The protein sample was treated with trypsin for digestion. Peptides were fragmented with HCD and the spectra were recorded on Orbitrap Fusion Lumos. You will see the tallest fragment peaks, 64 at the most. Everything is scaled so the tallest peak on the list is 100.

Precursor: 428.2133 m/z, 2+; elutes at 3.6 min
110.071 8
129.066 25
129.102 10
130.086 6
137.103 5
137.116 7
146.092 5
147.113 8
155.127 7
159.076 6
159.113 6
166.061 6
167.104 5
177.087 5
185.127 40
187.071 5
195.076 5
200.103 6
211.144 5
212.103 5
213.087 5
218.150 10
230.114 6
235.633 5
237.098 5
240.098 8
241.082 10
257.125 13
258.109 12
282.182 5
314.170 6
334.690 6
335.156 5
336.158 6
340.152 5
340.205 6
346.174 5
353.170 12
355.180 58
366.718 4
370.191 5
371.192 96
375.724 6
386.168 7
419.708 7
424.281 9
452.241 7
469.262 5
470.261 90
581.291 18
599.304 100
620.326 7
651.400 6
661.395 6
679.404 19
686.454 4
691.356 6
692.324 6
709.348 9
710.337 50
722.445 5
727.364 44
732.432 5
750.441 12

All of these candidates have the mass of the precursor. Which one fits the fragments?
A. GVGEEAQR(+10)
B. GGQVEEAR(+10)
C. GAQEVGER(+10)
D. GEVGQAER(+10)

(C)
Looking at matched b and y ions, we get 1 for A, 2 for B, 10 for C and 3 for D.

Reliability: very strong
Fragment assignments: 185.127 [y1], 314.170 [y2], 371.192 [y3], 470.261 [y4], 235.633 [y4 2+], 599.304 [y5], 727.364 [y6], 129.066 [b2], 257.125 [b3], 386.168 [b4], 581.291 [y5-H2O], 709.348 [y6-H2O], 710.337 [y6-NH3], 355.180 [y6-H2O 2+], 240.098 [b3-NH3], 159.076 [internal-GE-CO], 187.071 [internal-GE], 200.103 [internal-AQ], 230.114 [internal-QE-CO], 258.109 [internal-QE]